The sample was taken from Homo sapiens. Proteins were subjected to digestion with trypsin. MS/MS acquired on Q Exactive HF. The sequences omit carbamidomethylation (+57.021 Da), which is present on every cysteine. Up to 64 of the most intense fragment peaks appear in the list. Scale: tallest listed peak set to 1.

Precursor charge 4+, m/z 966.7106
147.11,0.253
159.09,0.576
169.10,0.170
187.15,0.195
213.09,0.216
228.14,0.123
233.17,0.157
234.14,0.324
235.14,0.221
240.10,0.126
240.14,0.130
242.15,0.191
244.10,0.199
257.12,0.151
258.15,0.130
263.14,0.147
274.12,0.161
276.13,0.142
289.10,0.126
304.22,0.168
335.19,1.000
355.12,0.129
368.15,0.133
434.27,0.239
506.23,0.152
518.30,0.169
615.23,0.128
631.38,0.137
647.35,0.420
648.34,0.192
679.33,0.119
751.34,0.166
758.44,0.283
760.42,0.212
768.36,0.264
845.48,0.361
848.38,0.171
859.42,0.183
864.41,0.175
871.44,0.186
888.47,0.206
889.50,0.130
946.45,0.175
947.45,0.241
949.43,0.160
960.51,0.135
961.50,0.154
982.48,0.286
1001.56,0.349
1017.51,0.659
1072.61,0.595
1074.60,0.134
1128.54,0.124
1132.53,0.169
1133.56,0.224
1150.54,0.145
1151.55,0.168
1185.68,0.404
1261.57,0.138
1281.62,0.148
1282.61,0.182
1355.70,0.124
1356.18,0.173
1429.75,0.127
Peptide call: YVYDNLITPAM[+15.9949]ICAGFLQGNVDSCQGDSGGPLVTSK (probable, 90%)
Elemental formula: C166H259N43O57S3
Share of listed intensity explained: 41%
Bonds covered: 11 of 35
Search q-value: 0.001
Species: Homo sapiens
Stretches of unproven order: Y1-V2, Y3-L6, I7-T8, P9-Q25, G29-L32
Peak identities:
147.11,0.253 <y1>
159.09,0.576 <y3-18^2>
169.10,0.170 <?>
187.15,0.195 <?>
213.09,0.216 <?>
228.14,0.123 <?>
233.17,0.157 <?>
234.14,0.324 <y2>
235.14,0.221 <a2>
240.10,0.126 <?>
240.14,0.130 <?>
242.15,0.191 <?>
244.10,0.199 <?>
257.12,0.151 <?>
258.15,0.130 <?>
263.14,0.147 <b2>
274.12,0.161 <?>
276.13,0.142 <int(AGF)>
289.10,0.126 <int(CAG)>
304.22,0.168 <?>
335.19,1.000 <y3>
355.12,0.129 <?>
368.15,0.133 <?>
434.27,0.239 <y4>
506.23,0.152 <?>
518.30,0.169 <?>
615.23,0.128 <?>
631.38,0.137 <?>
647.35,0.420 <?>
648.34,0.192 <?>
679.33,0.119 <?>
751.34,0.166 <b6-17>
758.44,0.283 <y8>
760.42,0.212 <?>
768.36,0.264 <b6>
845.48,0.361 <y9>
848.38,0.171 <?>
859.42,0.183 <?>
864.41,0.175 <b7-17>
871.44,0.186 <?>
888.47,0.206 <?>
889.50,0.130 <?>
946.45,0.175 <?>
947.45,0.241 <?>
949.43,0.160 <?>
960.51,0.135 <y10>
961.50,0.154 <?>
982.48,0.286 <b8>
1001.56,0.349 <?>
1017.51,0.659 <y11>
1072.61,0.595 <?>
1074.60,0.134 <?>
1128.54,0.124 <y12-17>
1132.53,0.169 <?>
1133.56,0.224 <b10-17>
1150.54,0.145 <?>
1151.55,0.168 <?>
1185.68,0.404 <?>
1261.57,0.138 <?>
1281.62,0.148 <?>
1282.61,0.182 <?>
1355.70,0.124 <?>
1356.18,0.173 <?>
1429.75,0.127 <?>